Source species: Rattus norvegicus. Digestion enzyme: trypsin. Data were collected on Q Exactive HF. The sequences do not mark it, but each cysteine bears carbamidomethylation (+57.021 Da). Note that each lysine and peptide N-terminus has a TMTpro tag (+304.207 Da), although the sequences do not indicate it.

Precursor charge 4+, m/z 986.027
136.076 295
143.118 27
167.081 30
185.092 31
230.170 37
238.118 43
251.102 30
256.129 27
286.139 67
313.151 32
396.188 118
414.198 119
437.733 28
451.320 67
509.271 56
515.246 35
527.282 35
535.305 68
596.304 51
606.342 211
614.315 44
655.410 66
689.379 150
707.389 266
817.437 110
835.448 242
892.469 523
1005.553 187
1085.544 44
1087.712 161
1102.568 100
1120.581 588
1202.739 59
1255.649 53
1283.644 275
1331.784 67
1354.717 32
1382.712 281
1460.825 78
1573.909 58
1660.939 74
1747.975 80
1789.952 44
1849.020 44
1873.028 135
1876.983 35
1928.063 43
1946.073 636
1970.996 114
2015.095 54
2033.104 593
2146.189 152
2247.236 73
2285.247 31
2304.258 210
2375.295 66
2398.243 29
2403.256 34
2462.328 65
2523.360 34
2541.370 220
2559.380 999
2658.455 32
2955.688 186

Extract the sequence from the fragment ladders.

The precursor, m/z 986.027 with charge state 4+, has neutral mass 3940.079 Da.

Reading the y ions from the C-terminus, with water plus a proton (19.018) as the start:
y1 451.320: +432.302 = K(+304.21)
y3 655.410: +204.090 = maybe F + G; order not shown
y4 1087.712: +432.302 = K(+304.21)
y5 1202.739: +115.027 = D
y6 1331.784: +129.045 = E
y7 1460.825: +129.041 = E
y8 1573.909: +113.084 = L/I
y9 1660.939: +87.030 = S
y10 1747.975: +87.036 = S
y11 1849.020: +101.045 = T
y12 1946.073: +97.053 = P
y13 2033.104: +87.031 = S
y14 2146.189: +113.085 = L/I
y15 2247.236: +101.047 = T
y16 2304.258: +57.022 = G
y17 2375.295: +71.037 = A
y18 2462.328: +87.033 = S
y19 2559.380: +97.052 = P
y20 2658.455: +99.075 = V
From the last y ion to the whole peptide (MH+): 1282.63 = an unread stretch

Beginning at a proton (1.007), read the b ions from the N-terminus:
b2 535.305: +534.298 = maybe E + T, or M + V, after taking off the terminal +304.21; order not shown
b3 606.342: +71.037 = A
b4 707.389: +101.047 = T
b5 835.448: +128.059 = Q
b6 892.469: +57.021 = G
b7 1005.553: +113.084 = L/I
b8 1120.581: +115.028 = D
b9 1283.644: +163.063 = Y
b10 1382.712: +99.068 = V

Result: (534.298 Da)ATQGLDYVPSAGTLSPTSSLEEDK(204.090 Da)K, incomplete where a mass is shown. L = Leu or Ile.

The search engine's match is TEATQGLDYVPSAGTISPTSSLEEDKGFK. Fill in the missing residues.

Gap 534.298 -> (tmtpro)-TE (534.297)
Gap 204.090 -> GF (204.090)
Its calculated mass is 3940.077 Da, and the precursor gives 3940.079.

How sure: 99%
Fragment assignments:
451.320 y1
655.410 y3
1087.712 y4
1202.739 y5
1331.784 y6
1460.825 y7
1573.909 y8
1660.939 y9
1747.975 y10
1849.020 y11
1946.073 y12
2033.104 y13
2146.189 y14
2247.236 y15
2304.258 y16
2375.295 y17
2462.328 y18
2559.380 y19
2658.455 y20
535.305 b2
606.342 b3
707.389 b4
835.448 b5
892.469 b6
1005.553 b7
1120.581 b8
1283.644 b9
1382.712 b10
1928.063 y12-H2O
2015.095 y13-H2O
2541.370 y19-H2O
689.379 b4-H2O
817.437 b5-H2O
1102.568 b8-H2O
1255.649 a9
1354.717 a10
167.081 int. PS-H2O
185.092 int. PS
238.118 int. PSA-H2O
256.129 int. PSA
286.139 int. GLD
313.151 int. PSAG
414.198 int. QGLD
527.282 int. PSAGTI
136.076 immonium Y